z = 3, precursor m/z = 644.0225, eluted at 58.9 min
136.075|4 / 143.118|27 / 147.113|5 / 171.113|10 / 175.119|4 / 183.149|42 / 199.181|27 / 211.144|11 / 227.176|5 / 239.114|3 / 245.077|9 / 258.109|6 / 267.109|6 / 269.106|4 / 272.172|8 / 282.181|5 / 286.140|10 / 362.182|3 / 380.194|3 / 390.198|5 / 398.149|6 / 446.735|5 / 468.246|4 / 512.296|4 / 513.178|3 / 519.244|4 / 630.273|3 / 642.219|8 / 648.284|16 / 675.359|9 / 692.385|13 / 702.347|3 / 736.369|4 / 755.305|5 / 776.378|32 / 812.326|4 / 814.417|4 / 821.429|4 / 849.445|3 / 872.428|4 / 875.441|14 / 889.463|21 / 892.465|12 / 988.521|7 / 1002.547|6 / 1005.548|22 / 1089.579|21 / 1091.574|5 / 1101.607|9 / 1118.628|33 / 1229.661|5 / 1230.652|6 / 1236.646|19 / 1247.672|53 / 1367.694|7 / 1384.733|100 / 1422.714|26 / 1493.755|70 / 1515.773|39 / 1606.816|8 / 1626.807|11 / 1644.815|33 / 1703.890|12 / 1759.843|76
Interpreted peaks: y13 at 1493.755 | y6 at 776.378 | a2 at 199.181 | y12 at 1422.714 | y7 at 889.463 | y9 at 1089.579 | y10 at 1236.646 | y5 at 648.284 | y15 at 1703.890 | y8 at 1002.547 | int(AGE) at 258.109 | y1 at 147.113 | y3 at 390.198 | b2 at 227.176 | int(PIA) at 282.181 | y4 at 519.244 | int(PIAGE) at 468.246 | y7-NH3 at 872.428 | y5-H2O at 630.273
Possible sequences: {"IIPIAGEFSLIKEENEK": 0.99}
Elemental formula: C88H144N20O28
Calculated mass: 1929.0459 Da
Error: -0.1 ppm
Share of listed intensity explained: 31%
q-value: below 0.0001
Protein: Ribosomal RNA small subunit methyltransferase E (FUT82_16505, A0A0B7GXN5)
Precursor neutral mass: 1929.046 Da
Order not fixed by the main ion series: P3-I4, G6-E7, N15-E16
Likely also present: GLDEMHEIIAEYTRPR [z=3] - b2 at 171.113 | y1 at 175.119 | y2 at 272.172 | b3 at 286.140 | y5 at 692.385 | b7 at 812.326 | y6 at 821.429 | y7 at 892.465 | y8 at 1005.548 | y9 at 1118.628 | y10 at 1247.672 | y11 at 1384.733 | y12 at 1515.773 | y13 at 1644.815 | y14 at 1759.843

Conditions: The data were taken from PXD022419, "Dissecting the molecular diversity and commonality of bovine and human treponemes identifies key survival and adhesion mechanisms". Sample conditions: organism: Treponema phagedenis; material: cell pellet. enzyme=trypsin. Instrument used: Q Exactive.